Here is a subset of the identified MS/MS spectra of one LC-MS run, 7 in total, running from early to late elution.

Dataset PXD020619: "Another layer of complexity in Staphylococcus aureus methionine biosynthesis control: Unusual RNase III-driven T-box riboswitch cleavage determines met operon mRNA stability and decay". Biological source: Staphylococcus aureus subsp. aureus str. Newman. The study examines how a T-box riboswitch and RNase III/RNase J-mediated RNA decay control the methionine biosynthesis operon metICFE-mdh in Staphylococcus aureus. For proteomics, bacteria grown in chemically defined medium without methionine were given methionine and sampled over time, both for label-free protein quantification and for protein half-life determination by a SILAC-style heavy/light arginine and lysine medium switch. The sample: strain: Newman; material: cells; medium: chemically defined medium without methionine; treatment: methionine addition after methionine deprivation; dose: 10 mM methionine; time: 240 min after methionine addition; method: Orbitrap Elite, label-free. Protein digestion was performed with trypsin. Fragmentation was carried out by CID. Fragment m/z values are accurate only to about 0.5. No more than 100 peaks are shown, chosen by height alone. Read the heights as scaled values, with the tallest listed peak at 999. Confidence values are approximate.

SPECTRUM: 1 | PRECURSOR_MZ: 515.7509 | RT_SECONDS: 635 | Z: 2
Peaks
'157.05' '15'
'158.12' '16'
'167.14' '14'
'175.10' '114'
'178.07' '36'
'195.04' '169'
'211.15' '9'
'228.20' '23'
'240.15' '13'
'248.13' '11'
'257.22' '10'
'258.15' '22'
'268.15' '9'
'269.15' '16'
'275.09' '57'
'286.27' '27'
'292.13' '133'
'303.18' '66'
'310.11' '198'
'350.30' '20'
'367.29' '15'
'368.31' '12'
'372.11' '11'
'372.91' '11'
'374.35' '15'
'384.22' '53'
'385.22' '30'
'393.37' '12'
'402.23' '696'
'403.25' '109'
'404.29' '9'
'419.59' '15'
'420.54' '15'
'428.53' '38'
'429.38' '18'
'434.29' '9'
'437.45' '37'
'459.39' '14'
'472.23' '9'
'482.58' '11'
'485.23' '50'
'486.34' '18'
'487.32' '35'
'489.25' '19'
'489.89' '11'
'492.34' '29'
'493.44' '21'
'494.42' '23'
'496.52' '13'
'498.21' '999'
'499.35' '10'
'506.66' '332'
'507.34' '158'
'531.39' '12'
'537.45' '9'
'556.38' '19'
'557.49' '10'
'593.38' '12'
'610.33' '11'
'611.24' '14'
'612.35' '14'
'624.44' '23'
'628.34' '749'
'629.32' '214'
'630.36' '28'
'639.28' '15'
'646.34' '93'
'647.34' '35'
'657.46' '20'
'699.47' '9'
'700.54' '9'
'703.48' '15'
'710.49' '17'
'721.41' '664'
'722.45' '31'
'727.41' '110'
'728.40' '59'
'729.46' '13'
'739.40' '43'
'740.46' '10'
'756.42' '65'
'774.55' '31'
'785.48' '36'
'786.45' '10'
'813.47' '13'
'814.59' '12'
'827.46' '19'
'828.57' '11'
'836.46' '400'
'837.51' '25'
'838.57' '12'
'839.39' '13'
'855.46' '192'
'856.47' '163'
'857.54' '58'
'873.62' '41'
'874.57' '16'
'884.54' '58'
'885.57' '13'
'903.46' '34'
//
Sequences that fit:
1) GHDPSYVQK, 0.99
Assignments: 721.41 -> y6, 836.46 -> y7, 506.66 -> p-H2O²⁺, 310.11 -> b3, 195.04 -> b2, 292.13 -> b3-H2O, 756.42 -> b7, 884.54 -> b8, 275.09 -> y2, 487.32 -> y8²⁺, 722.45 -> y6 13C, 837.51 -> y7 13C, 624.44 -> y5, 258.15 -> y2-NH3, 657.46 -> b6, 885.57 -> b8 13C

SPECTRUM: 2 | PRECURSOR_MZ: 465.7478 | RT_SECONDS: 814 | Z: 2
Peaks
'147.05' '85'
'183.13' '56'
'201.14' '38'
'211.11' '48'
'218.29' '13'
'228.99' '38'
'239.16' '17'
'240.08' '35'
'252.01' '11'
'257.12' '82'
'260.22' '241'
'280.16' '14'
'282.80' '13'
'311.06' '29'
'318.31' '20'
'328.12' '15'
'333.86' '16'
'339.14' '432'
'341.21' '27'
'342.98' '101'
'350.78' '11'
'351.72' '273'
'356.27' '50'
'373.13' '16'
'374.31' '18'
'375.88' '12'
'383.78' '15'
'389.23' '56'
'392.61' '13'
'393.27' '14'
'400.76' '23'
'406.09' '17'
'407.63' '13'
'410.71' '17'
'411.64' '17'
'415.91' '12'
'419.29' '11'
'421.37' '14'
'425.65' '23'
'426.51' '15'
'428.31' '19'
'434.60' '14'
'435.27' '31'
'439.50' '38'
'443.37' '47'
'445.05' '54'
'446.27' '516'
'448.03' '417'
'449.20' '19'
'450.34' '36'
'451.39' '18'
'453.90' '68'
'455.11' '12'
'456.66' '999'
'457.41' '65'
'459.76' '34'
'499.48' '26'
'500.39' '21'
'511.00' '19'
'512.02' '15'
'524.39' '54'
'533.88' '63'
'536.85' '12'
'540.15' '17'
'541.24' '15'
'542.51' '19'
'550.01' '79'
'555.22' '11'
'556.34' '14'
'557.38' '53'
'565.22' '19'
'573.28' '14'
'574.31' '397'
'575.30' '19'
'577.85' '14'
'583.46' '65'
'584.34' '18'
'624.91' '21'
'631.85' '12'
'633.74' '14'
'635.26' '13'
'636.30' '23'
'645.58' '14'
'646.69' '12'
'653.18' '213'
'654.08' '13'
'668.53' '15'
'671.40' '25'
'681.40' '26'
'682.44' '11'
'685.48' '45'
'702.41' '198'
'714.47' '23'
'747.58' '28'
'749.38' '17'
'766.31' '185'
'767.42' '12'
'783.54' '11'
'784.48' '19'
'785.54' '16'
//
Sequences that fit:
1) EVQQGEIK, 0.99
Assignments: 456.66 -> p-H2O²⁺, 446.27 -> y4, 339.14 -> b3-H2O, 574.31 -> y5, 351.72 -> y6²⁺, 260.22 -> y2, 653.18 -> b6-H2O, 702.41 -> y6, 766.31 -> b7-H2O, 342.98 -> y6-H2O²⁺, 147.05 -> y1, 389.23 -> y3, 557.38 -> y5-NH3, 211.11 -> b2-H2O, 201.14 -> a2, 671.40 -> b6, 575.30 -> y5 13C, 654.08 -> b6-H2O 13C, 767.42 -> b7-H2O 13C

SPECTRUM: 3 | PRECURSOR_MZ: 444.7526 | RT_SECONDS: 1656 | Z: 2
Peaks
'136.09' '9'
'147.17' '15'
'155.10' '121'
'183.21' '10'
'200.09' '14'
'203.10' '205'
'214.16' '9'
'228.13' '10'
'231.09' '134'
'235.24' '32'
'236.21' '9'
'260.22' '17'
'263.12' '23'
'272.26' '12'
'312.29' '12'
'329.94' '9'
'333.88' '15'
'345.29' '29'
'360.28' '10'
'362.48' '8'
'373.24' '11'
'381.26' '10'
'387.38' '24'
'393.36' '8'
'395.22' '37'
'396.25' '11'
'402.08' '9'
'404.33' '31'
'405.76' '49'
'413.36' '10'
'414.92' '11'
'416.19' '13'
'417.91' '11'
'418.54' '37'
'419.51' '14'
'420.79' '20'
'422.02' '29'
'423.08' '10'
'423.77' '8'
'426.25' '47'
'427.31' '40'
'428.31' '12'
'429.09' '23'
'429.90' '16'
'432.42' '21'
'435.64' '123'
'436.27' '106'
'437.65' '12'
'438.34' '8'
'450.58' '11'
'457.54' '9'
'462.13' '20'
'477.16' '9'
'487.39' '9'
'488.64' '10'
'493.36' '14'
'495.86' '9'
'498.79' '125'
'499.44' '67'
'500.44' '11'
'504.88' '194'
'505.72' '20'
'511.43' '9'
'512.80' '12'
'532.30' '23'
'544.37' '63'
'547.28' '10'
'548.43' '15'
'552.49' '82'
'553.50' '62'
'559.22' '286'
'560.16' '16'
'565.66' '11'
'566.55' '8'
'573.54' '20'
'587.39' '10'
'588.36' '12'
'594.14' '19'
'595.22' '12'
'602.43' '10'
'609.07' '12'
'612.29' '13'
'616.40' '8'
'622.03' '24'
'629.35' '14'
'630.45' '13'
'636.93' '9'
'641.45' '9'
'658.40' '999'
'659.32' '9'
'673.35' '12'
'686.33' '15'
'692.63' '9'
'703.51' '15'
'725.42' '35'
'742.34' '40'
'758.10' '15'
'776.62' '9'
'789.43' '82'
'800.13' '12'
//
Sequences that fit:
1) VMNGNIIK, 0.99
Assignments: 658.40 -> y6, 203.10 -> a2, 231.09 -> b2, 435.64 -> p-H2O²⁺, 789.43 -> y7, 544.37 -> y5, 742.34 -> b7, 395.22 -> y7²⁺, 725.42 -> b7-NH3, 345.29 -> b3, 659.32 -> y6 13C

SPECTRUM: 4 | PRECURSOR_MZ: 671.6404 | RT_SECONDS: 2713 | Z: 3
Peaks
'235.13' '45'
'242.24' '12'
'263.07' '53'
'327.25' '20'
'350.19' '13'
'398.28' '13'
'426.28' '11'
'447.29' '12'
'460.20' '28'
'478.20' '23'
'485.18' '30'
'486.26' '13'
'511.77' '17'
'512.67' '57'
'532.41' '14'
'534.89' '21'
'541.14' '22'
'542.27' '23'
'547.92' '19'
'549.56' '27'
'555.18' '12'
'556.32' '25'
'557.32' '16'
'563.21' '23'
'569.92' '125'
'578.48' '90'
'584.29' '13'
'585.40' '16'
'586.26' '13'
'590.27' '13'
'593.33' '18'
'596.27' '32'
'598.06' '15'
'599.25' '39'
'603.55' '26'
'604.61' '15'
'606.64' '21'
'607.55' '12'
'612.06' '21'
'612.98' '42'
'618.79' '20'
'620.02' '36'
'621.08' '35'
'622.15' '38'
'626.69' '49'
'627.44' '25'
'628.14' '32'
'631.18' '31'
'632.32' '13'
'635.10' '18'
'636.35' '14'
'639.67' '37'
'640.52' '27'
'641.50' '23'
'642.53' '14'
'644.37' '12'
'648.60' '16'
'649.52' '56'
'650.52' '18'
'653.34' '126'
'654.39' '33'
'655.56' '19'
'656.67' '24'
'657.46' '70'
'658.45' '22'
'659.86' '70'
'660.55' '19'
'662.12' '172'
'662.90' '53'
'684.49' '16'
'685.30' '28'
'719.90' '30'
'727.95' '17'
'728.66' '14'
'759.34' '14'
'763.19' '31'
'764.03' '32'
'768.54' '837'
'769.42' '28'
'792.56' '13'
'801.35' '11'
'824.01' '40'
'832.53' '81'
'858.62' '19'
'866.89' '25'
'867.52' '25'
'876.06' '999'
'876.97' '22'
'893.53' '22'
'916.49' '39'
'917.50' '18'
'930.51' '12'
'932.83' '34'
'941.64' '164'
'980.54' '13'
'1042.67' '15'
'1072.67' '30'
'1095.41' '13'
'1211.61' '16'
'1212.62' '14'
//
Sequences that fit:
1) MMSQPADTEEGRIEQYK, 0.99
Assignments: 876.06 -> y15²⁺, 768.54 -> y13²⁺, 941.64 -> y16²⁺, 578.48 -> y15-H2O³⁺, 832.53 -> y14²⁺, 263.07 -> b2, 235.13 -> a2, 719.90 -> y12²⁺, 460.20 -> b4-H2O, 478.20 -> b4, 893.53 -> y7

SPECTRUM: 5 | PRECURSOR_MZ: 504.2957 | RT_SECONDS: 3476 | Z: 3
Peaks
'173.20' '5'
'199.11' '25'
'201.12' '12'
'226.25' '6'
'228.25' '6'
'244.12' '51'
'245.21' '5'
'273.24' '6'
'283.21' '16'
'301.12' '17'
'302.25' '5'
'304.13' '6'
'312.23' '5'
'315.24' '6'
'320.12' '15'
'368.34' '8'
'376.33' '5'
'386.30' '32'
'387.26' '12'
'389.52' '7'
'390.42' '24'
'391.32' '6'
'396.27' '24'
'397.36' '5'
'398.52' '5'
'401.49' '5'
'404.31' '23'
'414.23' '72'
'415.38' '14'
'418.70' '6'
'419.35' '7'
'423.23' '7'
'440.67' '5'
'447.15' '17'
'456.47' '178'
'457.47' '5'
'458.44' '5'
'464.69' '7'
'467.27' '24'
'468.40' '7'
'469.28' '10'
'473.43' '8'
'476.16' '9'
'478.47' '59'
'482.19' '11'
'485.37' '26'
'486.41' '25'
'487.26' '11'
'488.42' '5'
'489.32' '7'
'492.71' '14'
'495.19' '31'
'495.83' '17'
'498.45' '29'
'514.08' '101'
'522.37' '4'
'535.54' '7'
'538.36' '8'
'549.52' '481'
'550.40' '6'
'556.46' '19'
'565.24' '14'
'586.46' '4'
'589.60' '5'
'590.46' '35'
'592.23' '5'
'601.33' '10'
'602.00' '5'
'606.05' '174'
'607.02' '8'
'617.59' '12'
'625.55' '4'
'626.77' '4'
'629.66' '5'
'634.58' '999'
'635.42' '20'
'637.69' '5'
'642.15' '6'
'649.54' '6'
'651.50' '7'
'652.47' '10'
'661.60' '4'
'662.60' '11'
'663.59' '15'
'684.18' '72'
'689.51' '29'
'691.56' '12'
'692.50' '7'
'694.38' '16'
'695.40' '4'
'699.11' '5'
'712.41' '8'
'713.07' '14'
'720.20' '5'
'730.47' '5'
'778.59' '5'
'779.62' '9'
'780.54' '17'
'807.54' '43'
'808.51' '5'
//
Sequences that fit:
1) SGVGLAAPQINISKR, 0.99
Assignments: 634.58 -> y12²⁺, 549.52 -> y10²⁺, 456.47 -> y13³⁺, 606.05 -> y11²⁺, 514.08 -> y9²⁺, 684.18 -> y13²⁺, 414.23 -> b5, 478.47 -> y8²⁺, 244.12 -> b3, 386.30 -> a5, 498.45 -> p-H2O³⁺, 396.27 -> b5-H2O, 467.27 -> b6-H2O, 390.42 -> y3, 415.38 -> b5 13C, 468.40 -> b6-H2O 13C, 391.32 -> y3 13C, 397.36 -> b5-H2O 13C

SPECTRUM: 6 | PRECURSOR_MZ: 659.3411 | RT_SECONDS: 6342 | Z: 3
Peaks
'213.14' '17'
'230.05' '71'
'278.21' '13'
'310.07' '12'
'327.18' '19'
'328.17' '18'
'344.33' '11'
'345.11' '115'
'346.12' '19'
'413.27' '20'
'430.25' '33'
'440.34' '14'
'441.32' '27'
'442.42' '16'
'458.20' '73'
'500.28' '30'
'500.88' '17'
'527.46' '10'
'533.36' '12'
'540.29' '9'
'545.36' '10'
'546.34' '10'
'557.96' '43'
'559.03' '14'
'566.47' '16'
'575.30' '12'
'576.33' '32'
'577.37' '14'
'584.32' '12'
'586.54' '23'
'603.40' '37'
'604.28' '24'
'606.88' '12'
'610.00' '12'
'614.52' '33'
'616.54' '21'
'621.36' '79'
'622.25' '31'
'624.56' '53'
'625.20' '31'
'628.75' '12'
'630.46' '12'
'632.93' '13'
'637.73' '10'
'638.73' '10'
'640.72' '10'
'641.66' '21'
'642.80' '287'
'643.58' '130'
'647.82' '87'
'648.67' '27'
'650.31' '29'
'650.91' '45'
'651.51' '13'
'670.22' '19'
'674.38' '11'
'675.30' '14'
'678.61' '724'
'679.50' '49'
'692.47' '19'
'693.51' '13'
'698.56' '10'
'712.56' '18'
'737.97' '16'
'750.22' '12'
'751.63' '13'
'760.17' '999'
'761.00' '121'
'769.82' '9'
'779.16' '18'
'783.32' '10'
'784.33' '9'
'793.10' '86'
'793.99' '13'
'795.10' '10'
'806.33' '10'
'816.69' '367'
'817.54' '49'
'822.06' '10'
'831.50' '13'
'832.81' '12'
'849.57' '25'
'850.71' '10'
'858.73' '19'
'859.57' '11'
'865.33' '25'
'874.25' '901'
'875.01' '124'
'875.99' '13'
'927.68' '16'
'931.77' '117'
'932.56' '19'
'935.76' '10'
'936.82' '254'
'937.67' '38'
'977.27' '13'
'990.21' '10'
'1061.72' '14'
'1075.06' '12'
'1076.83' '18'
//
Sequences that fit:
1) NDDLYAGIDLINNKLER, 0.99
Assignments: 760.17 -> y13²⁺, 874.25 -> y15²⁺, 678.61 -> y12²⁺, 816.69 -> y14²⁺, 642.80 -> y11²⁺, 931.77 -> y16²⁺, 345.11 -> b3, 458.20 -> b4, 230.05 -> b2, 557.96 -> y9²⁺, 603.40 -> b5-H2O, 614.52 -> y10²⁺, 430.25 -> a4, 500.28 -> y8²⁺, 650.31 -> b12-H2O²⁺

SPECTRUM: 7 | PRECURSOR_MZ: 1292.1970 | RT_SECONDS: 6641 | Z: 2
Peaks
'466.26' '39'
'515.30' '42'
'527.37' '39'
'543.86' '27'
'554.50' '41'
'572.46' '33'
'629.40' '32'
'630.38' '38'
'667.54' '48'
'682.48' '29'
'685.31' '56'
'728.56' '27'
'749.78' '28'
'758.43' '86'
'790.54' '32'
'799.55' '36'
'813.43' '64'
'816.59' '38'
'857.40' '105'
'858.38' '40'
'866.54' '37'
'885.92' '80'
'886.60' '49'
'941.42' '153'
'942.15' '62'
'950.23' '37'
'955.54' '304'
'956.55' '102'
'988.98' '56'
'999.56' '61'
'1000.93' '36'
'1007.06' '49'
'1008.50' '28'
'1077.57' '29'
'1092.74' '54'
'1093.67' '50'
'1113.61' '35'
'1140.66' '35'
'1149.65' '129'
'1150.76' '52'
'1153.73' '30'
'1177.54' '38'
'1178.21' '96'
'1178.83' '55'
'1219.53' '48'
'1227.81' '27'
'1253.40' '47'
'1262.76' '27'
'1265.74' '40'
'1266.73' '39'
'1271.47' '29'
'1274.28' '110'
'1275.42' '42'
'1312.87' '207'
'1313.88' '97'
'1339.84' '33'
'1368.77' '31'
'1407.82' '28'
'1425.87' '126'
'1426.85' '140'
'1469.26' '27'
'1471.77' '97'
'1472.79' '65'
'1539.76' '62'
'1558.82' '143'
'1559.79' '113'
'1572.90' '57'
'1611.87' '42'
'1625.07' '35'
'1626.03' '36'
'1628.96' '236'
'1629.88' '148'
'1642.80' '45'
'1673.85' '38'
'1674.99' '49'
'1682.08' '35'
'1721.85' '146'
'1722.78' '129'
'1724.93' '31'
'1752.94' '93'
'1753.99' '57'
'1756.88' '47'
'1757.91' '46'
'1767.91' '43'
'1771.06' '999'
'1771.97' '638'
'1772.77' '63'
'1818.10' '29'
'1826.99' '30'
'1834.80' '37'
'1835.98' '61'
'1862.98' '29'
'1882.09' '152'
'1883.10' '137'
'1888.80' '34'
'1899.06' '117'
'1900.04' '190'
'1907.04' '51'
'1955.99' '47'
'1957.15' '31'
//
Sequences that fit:
1) VEETLIQPTFIYGHPTEISPLAK, 0.90
Assignments: 1771.06 -> y16, 1771.97 -> y16 13C, 955.54 -> y9, 1628.96 -> b14, 1312.87 -> y12, 1882.09 -> y17-NH3, 1629.88 -> b14 13C, 1426.85 -> y13 13C, 1883.10 -> y17-NH3 13C, 1149.65 -> y11, 1425.87 -> y13, 1899.06 -> y17, 956.55 -> y9 13C, 1313.88 -> y12 13C, 1178.21 -> y21²⁺, 1752.94 -> y16-H2O, 885.92 -> y16²⁺, 813.43 -> b7, 1572.90 -> y14, 1092.74 -> y10, 1150.76 -> y11 13C, 667.54 -> b6-H2O, 1955.99 -> b17, 515.30 -> y5, 1611.87 -> b14-NH3, 554.50 -> b5-H2O, 950.23 -> y17²⁺, 1140.66 -> b10-H2O, 572.46 -> b5, 1957.15 -> b17 13C, 1826.99 -> b16, 1407.82 -> y13-H2O